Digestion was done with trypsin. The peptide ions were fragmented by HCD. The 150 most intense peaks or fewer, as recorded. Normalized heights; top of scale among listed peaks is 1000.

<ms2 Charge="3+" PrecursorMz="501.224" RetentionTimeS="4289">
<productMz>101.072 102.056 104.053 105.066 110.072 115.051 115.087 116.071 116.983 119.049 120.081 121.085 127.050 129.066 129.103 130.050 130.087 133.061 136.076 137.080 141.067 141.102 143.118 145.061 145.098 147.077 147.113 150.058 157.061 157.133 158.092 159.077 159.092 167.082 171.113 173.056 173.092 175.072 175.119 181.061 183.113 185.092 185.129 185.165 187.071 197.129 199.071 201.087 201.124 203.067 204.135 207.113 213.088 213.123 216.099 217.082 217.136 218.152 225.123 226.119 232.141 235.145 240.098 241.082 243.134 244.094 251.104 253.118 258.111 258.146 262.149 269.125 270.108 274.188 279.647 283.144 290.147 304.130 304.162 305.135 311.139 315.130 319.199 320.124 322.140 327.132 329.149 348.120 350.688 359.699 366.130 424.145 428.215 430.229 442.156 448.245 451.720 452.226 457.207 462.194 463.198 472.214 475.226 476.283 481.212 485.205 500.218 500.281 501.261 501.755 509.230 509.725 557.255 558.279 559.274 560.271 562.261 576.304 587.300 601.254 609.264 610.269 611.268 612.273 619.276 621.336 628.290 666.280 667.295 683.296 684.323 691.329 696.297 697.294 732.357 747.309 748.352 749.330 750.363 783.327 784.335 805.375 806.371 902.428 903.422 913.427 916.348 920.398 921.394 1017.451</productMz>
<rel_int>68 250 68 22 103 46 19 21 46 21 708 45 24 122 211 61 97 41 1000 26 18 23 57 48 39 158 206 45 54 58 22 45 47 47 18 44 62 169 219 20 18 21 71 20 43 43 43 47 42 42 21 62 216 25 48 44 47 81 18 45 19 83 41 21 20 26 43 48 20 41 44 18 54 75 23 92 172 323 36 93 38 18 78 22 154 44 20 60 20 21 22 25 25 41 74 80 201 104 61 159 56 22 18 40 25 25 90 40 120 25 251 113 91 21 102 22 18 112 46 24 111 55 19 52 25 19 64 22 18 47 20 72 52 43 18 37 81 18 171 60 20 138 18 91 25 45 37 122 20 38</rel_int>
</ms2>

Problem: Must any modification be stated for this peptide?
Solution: None to report.

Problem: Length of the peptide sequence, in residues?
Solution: 14 amino acid residues.

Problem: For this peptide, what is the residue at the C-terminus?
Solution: Lysine (K).

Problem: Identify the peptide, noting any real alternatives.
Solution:
- SSFYPDGGDQETAK (confidence 90%)

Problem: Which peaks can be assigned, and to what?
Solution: immonium Q = 101.072, immonium E = 102.056, GG internal = 115.051, immonium F = 120.081, immonium F M+1 = 121.085, y1-H2O = 129.103, y1-NH3 = 130.087, immonium Y = 136.076, immonium Y M+1 = 137.080, DG-CO internal = 145.061, TA-CO internal = 145.098, a2 = 147.077, y1 = 147.113, b2-H2O = 157.061, DG internal = 173.056, TA internal = 173.092, b2 = 175.072, PD-CO internal = 185.092, y2-NH3 = 201.124, PD internal = 213.088, DQ-CO internal = 216.099, y2 = 218.152, QE-H2O internal = 240.098, DQ internal = 244.094, QE internal = 258.111, PDG internal = 270.108, y5-H2O^2+ = 279.647, FY-CO internal = 283.144, b3-H2O = 304.130, b3-H2O M+1 = 305.135, FY internal = 311.139, y3 = 319.199, b3 = 322.140, PDGG internal = 327.132, y4-H2O = 430.229, PDGGD internal = 442.156, y4 = 448.245, a4 = 457.207, y13^3+ = 472.214, b4 = 485.205, y10^2+ = 509.230, y5-NH3 = 559.274, y5 = 576.304, y6 = 691.329, y7 = 748.352, y8 = 805.375, y8 M+1 = 806.371, y9 = 920.398, y9 M+1 = 921.394, y10 = 1017.451